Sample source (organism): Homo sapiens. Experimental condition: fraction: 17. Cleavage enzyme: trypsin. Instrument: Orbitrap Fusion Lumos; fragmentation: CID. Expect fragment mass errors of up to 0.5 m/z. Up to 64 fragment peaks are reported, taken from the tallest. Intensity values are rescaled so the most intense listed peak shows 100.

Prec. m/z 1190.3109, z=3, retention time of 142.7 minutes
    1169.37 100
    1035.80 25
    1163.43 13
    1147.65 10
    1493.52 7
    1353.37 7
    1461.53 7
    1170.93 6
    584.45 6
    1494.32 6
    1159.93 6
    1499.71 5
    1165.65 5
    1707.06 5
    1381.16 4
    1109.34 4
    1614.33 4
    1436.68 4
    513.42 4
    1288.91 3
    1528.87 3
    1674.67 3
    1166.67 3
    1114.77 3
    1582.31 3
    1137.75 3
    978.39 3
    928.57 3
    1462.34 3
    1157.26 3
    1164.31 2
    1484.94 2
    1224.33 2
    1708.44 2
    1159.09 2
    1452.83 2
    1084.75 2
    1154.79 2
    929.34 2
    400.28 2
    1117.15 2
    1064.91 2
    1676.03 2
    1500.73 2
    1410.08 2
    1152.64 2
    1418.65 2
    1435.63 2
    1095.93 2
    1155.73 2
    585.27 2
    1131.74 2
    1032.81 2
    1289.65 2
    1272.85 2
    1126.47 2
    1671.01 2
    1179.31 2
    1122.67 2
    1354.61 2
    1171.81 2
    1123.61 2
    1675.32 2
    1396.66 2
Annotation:
400.28 → b2
513.42 → b3
584.45 → b4
585.27 → b4 M+1
928.57 → b13(2+)
1035.80 → b15(2+)
1109.34 → b16(2+)
1147.65 → b9-H2O
1159.93 → b17(2+)
1165.65 → b9
1166.67 → b9 M+1
1224.33 → b18(2+)
1288.91 → b19(2+)
1353.37 → b20(2+)
1493.52 → y21(2+)
1499.71 → y10
1500.73 → y10 M+1
1528.87 → y22(2+)
Best hit: [TMT6plex]-LGLAPQIQDLYGK[TMT6plex]VDFTEEEINNM[Oxidation]K[TMT6plex], probability 0.99
Modified residues: a TMT 6/10/11-plex tag on the N-terminus, a TMT 6/10/11-plex tag on K13, oxidation on M24 and a TMT 6/10/11-plex tag on K25 | Chemical formula: C151[13C]12H261N34[15N]3O49S | Intensity explained: 30% | Cleavages seen: 11 of 24 | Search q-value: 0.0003 | Protein match: Ras GTPase-activating-like protein IQGAP1 (IQGAP1, P46940) | Protein positions: 162-186 | Protein's organism: Homo sapiens | Precursor neutral mass: 3567.911 Da | Stretches of unproven order: L1-G2, P5-D9, L10-K13, V14-D15, I21-K25